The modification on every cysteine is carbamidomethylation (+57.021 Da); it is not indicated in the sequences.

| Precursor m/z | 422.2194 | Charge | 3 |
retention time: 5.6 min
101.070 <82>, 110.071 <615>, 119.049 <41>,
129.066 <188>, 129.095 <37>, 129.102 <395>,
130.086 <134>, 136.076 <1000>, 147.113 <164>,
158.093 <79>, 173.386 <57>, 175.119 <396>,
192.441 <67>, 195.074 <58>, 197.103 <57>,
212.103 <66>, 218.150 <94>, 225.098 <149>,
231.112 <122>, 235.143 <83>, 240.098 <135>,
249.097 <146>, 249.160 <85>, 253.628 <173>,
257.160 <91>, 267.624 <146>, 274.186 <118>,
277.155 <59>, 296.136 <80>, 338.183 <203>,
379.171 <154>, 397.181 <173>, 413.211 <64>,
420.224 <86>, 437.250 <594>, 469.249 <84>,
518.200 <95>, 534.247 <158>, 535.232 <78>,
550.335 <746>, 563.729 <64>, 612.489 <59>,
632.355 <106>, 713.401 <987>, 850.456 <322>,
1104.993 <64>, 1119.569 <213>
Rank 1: QQASHYLYVR
Estimated probability: 0.99
Alternatives: none close
PTMs: none
Calculated monoisotopic mass: 1263.6360 Da
Precursor error: +0.3 ppm
Intensity explained: 70%
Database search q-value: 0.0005
Measured neutral mass: 1263.636 Da
Residues the ladder does not order: Q1-A3
Explained peaks:
ion	m/z
y1 +R	175.12
y2 +V	274.19
y3 +Y	437.25
y4 +L	550.34
y5 +Y	713.40
y6 +H	850.46
y7^2+ +S	469.25
y1-NH3	158.09
y2-NH3	257.16
y3-NH3	420.22
y9-NH3	1119.57
b2-NH3	240.10
b4-H2O	397.18
b5-H2O	534.25
b5-H2O^2+	267.62
a1	101.07
SH-CO internal	197.10
SH internal	225.10
YL-CO internal	249.16
YL internal	277.16
ASH internal	296.14
imm H	110.07
imm Y	136.08

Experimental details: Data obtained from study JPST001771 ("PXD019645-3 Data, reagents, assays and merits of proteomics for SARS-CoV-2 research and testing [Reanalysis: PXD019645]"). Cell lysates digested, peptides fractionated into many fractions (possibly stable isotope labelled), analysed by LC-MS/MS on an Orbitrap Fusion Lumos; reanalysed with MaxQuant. Experimental condition: material: cells. Cleavage enzyme: trypsin. Acquisition was done on Orbitrap Fusion Lumos.